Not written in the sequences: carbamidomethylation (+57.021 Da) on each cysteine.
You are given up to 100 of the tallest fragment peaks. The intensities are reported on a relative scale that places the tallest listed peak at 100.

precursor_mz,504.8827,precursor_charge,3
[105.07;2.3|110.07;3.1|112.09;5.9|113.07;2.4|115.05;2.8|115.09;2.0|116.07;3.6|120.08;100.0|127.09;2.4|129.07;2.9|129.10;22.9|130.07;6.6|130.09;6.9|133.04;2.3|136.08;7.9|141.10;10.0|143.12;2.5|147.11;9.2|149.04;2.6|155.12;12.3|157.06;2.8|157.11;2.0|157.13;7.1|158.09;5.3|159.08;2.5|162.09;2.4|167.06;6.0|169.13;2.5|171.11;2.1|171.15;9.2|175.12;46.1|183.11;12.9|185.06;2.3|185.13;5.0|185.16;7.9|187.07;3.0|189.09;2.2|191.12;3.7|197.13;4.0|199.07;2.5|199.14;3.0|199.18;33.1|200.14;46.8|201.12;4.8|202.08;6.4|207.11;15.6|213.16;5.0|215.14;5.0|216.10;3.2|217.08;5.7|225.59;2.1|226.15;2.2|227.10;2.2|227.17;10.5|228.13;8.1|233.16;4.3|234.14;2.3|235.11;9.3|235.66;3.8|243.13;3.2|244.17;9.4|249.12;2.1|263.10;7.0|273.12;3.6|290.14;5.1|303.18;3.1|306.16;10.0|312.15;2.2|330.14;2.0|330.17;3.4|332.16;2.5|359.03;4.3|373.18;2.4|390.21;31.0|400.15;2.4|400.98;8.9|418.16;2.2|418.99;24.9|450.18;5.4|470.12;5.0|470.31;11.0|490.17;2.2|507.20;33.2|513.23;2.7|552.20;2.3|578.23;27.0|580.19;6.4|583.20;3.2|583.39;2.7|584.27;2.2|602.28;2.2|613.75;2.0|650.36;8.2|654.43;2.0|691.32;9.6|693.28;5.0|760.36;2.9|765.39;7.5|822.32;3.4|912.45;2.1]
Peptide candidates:
#1 NIGEILELAGCDR plus an iron(III) ion in place of three protons (+52.911 Da), site not determined (fairly confident, 90%)
Protein: Transaldolase (tal, B6ERE2); Species: Aliivibrio salmonicida; Observed mass: 1511.626 Da
Peak labels: 112.09 (imm(R-NH3)) | 133.04 (imm(C(cam))) | 157.11 (y_1-H2O) | 158.09 (y_1-NH3) | 175.12 (y_1) | 200.14 (a_2) | 225.59 (y_3^2) | 228.13 (b_2) | 273.12 (y_2-NH3) | 290.14 (y_2) | 450.18 (y_3) | 490.17 (y_4-NH3) | 507.20 (y_4) | 552.20 (a_5) | 578.23 (y_5) | 580.19 (b_5) | 691.32 (y_6) | 693.28 (b_6) | 822.32 (b_7)

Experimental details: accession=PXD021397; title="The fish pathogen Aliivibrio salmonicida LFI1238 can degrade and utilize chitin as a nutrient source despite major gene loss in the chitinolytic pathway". The sample is from Aliivibrio salmonicida LFI1238. The sample: strain: LFI1238; medium: minimal medium with 1% beta-chitin as sole carbon source; time: mid-exponential phase. The proteins were cleaved with trypsin. Setup: Q Exactive, HCD.